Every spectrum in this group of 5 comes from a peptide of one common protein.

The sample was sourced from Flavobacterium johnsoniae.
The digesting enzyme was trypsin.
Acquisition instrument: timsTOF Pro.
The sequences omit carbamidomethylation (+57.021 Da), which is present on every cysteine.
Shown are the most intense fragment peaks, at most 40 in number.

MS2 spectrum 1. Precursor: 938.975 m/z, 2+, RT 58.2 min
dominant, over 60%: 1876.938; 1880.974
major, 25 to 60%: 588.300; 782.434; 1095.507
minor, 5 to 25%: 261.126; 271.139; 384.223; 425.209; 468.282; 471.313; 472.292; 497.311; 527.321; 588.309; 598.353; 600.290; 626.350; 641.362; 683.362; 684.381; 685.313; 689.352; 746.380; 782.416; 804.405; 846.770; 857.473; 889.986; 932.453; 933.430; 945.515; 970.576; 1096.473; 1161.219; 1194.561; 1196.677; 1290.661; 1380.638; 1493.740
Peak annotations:
precursor+	1876.938
b9+	782.434
y10+	1095.507
y7+	746.380
y9+	932.453
y14+	1493.740
y5+	588.309
b7+	626.350
b6+	497.311
b10+	945.515
b4+	271.139
b5+	384.223
b8+	683.362
y11+	1194.561
y13+	1380.638
y6+	689.352
a7+	598.353
Shortlist:
  GGGVILEGVYADGTPNTTR 0.99

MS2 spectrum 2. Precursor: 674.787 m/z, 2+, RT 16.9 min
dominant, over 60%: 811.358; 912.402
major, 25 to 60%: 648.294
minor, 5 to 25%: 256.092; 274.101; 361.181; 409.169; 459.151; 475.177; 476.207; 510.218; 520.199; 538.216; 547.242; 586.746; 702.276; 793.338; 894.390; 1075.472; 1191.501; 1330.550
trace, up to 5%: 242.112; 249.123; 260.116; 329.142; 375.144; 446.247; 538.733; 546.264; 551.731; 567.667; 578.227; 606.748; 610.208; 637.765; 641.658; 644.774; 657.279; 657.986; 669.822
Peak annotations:
y8+	912.402
y7+	811.358
y6+	648.294
b5+	538.216
y5+	547.242
a5+	510.218
y9+	1075.472
b5-H2O+	520.199
b3+	274.101
y10-H2O++	586.746
y3+	361.181
y4+	476.207
y7-H2O+	793.338
b3-H2O+	256.092
y8-H2O+	894.390
y11-NH3++	637.765
Shortlist:
  GTDYTYTADGQ(deam)R 0.98

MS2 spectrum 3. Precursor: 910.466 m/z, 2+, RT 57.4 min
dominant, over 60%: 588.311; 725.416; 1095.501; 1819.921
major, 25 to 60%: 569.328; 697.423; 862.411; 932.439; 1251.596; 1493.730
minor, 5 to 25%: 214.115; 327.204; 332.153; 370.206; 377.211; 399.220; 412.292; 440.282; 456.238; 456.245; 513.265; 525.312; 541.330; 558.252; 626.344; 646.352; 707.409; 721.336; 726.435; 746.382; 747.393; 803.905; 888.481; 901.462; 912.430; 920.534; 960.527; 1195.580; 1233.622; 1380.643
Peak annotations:
y10+	1095.501
y5+	588.311
precursor+	1819.921
b8+	725.416
y9+	932.439
a8+	697.423
y12+	1251.596
y14+	1493.730
b6+	569.328
b5+	440.282
b7+	626.344
int(LEGV)	399.220
precursor-H2O++	901.462
b9+	888.481
b8-H2O+	707.409
y7+	746.382
y15++	803.905
y13+	1380.643
y3+	377.211
b4+	327.204
a5+	412.292
a6+	541.330
b3+	214.115
Shortlist:
  GGVILEGVYADGTPNTTR 0.99

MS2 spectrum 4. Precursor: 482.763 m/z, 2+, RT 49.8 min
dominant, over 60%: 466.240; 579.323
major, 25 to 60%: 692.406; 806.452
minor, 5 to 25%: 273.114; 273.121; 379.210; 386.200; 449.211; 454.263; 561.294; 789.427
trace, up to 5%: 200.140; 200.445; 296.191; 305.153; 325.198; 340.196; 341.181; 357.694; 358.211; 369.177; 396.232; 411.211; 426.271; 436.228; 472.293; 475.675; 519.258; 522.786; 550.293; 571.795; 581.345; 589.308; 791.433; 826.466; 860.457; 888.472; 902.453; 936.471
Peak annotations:
y5+	579.323
y4+	466.240
y7+	806.452
y6+	692.406
y7-NH3+	789.427
b3+	273.121
y4-NH3+	449.211
b4+	386.200
y3+	379.210
y8-NH3+	860.457
a4+	358.211
b4-NH3+	369.177
Shortlist:
  SANLISGFR 0.99

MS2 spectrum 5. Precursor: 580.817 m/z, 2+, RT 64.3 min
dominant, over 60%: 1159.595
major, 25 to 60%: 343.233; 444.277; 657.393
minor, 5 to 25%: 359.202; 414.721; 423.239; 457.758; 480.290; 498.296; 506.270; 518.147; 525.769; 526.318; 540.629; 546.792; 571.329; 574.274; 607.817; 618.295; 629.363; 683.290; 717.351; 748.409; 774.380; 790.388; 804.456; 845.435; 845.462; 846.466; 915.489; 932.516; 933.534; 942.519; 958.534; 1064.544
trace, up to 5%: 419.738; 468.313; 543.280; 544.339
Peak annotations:
y3+	343.233
y6+	657.393
y4+	444.277
y7+	804.456
y8-NH3+	915.489
y8-H2O++	457.758
b6+	717.351
b5+	618.295
y8+	932.516
y5-NH3+	526.318
Shortlist:
  EVQFNVTPVK 0.99

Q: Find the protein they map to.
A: SusC-like TonB-dependent receptor (Fjoh_0403, A5FMY7).

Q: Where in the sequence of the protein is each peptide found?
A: SANLISGFR (435-443), EVQFNVTPVK (800-809), GTDYTYTADGQR (862-873), GGGVILEGVYADGTPNTTR (960-978), GGVILEGVYADGTPNTTR (961-978).

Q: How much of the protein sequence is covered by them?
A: 5% (50 of 1083 residues).